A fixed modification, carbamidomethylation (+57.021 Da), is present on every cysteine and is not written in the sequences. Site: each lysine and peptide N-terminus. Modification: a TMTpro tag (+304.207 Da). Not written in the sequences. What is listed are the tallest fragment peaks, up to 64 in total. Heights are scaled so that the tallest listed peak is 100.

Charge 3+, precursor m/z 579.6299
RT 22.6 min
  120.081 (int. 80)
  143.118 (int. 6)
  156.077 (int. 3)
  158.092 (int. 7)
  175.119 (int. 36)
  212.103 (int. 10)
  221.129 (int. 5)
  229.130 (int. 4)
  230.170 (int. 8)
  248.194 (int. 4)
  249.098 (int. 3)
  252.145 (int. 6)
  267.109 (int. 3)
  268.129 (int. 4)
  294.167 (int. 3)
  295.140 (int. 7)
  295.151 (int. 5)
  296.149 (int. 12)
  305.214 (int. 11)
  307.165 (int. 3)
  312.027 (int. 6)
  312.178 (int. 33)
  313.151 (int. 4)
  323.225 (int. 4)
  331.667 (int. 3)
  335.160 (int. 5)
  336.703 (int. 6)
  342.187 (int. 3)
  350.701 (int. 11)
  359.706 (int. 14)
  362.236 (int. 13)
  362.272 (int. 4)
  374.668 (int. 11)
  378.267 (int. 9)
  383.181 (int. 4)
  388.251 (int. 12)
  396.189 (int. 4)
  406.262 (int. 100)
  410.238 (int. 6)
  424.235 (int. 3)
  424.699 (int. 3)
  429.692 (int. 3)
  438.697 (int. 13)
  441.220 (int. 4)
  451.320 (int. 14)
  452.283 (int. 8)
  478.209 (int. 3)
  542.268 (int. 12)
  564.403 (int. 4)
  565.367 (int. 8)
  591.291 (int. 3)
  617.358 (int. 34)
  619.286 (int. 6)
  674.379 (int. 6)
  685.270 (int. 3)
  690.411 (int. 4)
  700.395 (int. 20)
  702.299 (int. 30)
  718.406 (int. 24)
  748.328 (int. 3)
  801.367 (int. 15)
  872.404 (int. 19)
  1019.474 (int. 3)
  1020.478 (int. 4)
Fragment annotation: 175.119 = y1, 312.178 = y2, 441.220 = y3, 542.268 = y4, 702.299 = y5, 801.367 = y6, 872.404 = y7, 1019.474 = y8, 406.262 = b1, 617.358 = b3, 718.406 = b4, 158.092 = y1-NH3, 294.167 = y2-H2O, 295.151 = y2-NH3, 685.270 = y5-NH3, 700.395 = b4-H2O, 378.267 = a1, 690.411 = a4, 212.103 = int PN, 249.098 = int EH-H2O, 267.109 = int EH, 295.140 = int PNT-H2O, 313.151 = int PNT, 478.209 = int FAVC, 120.081 = imm. F, 305.214 = cleaved tag, 1020.478 = y8 M+1
Shortlist:
- TPNTFAVCTEHR (prob. 0.99)
Mods: only the fixed ones
Chemical formula: C68[13C]7H118N20[15N]2O23S
Error: +2.4 ppm
Share of listed intensity explained: 67%
Bond coverage: 10 of 11
From protein: Kinesin-like protein KIF1A (Kif1a, F1M4A4)
Precursor neutral mass: 1735.868 Da

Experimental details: The analysed material came from Rattus norvegicus. Experimental condition: material: whole brain. The proteins underwent trypsin digestion. Mass spectrometer: Orbitrap Fusion. Fragmentation method: HCD.